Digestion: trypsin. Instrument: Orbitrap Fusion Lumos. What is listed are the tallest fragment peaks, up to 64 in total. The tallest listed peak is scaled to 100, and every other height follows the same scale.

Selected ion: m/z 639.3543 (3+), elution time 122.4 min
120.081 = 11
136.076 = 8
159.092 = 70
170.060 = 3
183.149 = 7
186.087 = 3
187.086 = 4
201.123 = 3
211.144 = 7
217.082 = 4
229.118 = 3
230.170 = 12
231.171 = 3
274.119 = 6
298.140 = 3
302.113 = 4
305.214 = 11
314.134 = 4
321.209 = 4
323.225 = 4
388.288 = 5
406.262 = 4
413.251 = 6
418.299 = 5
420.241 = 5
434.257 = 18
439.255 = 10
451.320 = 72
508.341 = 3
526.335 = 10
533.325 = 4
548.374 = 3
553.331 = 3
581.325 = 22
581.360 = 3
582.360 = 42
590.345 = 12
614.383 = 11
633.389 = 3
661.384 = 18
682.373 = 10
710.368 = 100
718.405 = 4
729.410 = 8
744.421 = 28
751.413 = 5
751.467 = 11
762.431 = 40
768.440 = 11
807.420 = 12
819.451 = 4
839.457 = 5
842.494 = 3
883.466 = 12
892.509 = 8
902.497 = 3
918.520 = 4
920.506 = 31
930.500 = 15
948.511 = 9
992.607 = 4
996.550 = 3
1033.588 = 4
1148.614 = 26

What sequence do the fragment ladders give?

At charge 3+, a precursor m/z of 639.3543 gives a neutral mass of 1915.041 Da.

In the y series, reading runs from the C-terminus and begins at water plus a proton (19.018):
y1 451.320: +432.302 = K(+304.21)
y2 582.360: +131.040 = M
y3 768.440: +186.080 = W
y4 883.466: +115.026 = possibly D
y5 996.550: +113.084 = L/I
What is left from the last y ion to MH+: 919.50 = a gap of unknown composition

b series, N-terminal residue first, counted from a proton (1.007):
b1 434.257: +433.250 = E with the terminal +304.21
b2 581.325: +147.068 = F
b3 710.368: +129.043 = E
b4 807.420: +97.052 = P
b5 920.506: +113.086 = L/I
b6 1033.588: +113.082 = L/I
b7 1148.614: +115.026 = possibly D
Whole peptide (MH+, less water) minus the last b ion: 749.42 = a gap of unknown composition

Together the steps give (tmtpro)-EFEPLL[115.026 Da]WMK(tmtpro), with each open stretch written as its mass. Any L could be I.

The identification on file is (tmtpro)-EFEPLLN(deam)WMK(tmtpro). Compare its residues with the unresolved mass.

115.026: N(deam), 115.027 by calculation
The whole peptide comes to 1915.041 Da, against 1915.041 measured.

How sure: confident, 99%
Assigned peaks: y1 (451.32), y2 (582.36), y3 (768.44), y4 (883.47), y5 (996.55), b1 (434.26), b2 (581.33), b3 (710.37), b4 (807.42), b5 (920.51), b6 (1033.59), b7 (1148.61), y3-NH3 (751.41), b5-H2O (902.50), a1 (406.26), a2 (553.33), a3 (682.37), a5 (892.51), int(PL-CO) (183.15), int(LN(deam)-CO) (201.12), int(PL) (211.14), int(LN(deam)) (229.12), int(N(deam)W-CO) (274.12), int(N(deam)W) (302.11), int(PLLN(deam)) (439.26), immonium F (120.08), immonium W (159.09), intact tag (305.21)